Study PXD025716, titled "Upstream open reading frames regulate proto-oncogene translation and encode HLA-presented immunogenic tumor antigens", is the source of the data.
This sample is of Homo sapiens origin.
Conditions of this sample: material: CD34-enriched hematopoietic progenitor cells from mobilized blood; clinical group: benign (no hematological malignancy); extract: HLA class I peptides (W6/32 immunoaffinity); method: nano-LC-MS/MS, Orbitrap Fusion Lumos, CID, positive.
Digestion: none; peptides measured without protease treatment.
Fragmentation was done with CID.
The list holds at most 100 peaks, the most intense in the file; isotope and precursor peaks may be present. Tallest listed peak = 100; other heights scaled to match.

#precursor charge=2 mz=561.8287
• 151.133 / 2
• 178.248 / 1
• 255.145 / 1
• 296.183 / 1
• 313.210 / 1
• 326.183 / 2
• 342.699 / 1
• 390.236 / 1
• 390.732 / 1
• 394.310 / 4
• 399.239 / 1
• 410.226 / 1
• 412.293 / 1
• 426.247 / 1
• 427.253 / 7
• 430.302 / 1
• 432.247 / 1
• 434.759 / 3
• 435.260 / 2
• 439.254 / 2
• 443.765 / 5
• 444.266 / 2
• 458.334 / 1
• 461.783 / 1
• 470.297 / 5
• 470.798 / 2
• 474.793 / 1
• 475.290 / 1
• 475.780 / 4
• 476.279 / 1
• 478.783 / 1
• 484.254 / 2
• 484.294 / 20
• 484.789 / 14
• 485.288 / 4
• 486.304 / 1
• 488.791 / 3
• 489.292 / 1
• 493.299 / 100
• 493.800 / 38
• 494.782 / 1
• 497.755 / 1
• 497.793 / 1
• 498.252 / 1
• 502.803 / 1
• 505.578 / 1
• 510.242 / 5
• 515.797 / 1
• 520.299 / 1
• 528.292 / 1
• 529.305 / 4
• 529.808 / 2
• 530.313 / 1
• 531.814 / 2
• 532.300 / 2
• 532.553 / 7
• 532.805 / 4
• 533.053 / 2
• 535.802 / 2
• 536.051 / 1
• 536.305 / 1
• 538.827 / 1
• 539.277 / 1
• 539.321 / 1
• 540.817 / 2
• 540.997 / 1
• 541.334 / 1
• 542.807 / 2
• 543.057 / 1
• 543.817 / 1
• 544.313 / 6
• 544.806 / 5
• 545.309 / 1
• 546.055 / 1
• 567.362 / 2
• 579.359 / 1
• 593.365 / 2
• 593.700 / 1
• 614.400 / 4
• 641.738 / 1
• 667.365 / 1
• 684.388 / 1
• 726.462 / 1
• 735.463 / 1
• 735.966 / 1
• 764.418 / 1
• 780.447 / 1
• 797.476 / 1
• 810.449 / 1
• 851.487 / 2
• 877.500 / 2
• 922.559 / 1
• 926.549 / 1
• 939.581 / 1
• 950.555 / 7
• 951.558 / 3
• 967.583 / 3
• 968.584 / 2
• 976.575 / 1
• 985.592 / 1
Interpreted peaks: 255.145: y2 +VH; 326.183: y3 +A; 567.362: y5 +KI; 810.449: y7 +NE; 313.210: b2 +RR; 427.253: b3 +N; 684.388: b5 +EK; 342.699: b5++; 797.476: b6 +I; 399.239: b6++; 434.759: b7++ +A; 967.583: b8 +V; 484.294: b8++; 296.183: b2-NH3; 410.226: b3-NH3; 667.365: b5-NH3; 780.447: b6-NH3; 390.236: b6-H2O++; 390.732: b6-NH3++; 851.487: b7-NH3; 426.247: b7-NH3++; 950.555: b8-NH3; 475.290: b8-H2O++; 475.780: b8-NH3++; 939.581: a8; 412.293: int(KIAV); 528.292: int(RNEK); 435.260: b7++ M+1; 476.279: b8-NH3++ M+1; 951.558: b8-NH3 M+1; 968.584: b8 M+1
Candidate peptides: {"RRNEKIAVH": "99%"}
PTMs: none
Intensity explained: 21%
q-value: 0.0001
Protein match: Large ribosomal subunit protein uL5 (RPL11, P62913)
Position in protein: 63-71
Organism: Homo sapiens